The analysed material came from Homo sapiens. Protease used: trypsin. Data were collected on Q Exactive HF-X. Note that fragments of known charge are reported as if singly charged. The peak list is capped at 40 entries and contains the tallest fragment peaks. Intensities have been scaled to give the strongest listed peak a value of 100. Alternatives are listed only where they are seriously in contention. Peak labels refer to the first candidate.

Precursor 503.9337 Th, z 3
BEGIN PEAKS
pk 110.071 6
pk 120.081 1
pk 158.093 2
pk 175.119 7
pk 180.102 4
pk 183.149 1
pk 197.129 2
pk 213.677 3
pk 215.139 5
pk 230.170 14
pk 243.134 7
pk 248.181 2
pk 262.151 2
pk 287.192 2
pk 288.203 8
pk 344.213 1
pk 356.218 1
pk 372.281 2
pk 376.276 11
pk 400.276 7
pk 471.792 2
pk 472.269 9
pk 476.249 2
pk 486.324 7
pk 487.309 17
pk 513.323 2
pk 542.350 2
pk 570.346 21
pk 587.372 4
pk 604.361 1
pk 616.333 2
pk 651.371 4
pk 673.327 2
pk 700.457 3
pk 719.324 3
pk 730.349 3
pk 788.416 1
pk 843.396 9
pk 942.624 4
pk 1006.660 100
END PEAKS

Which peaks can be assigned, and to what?
175.119 y1 +R
262.151 y2 +S
673.327 y6
730.349 y7 +G
843.396 y8 +P[Oxidation]
287.192 b1 +[TMT6plex]-G
400.276 b2 +L
513.323 b3 +P[Oxidation]
570.346 b4 +G
158.093 y1-NH3
372.281 a2
542.350 a4
230.170 cleaved tag

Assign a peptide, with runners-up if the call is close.
1) [TMT6plex]-GLP[Oxidation]GPP[Oxidation]GPQGESR 90%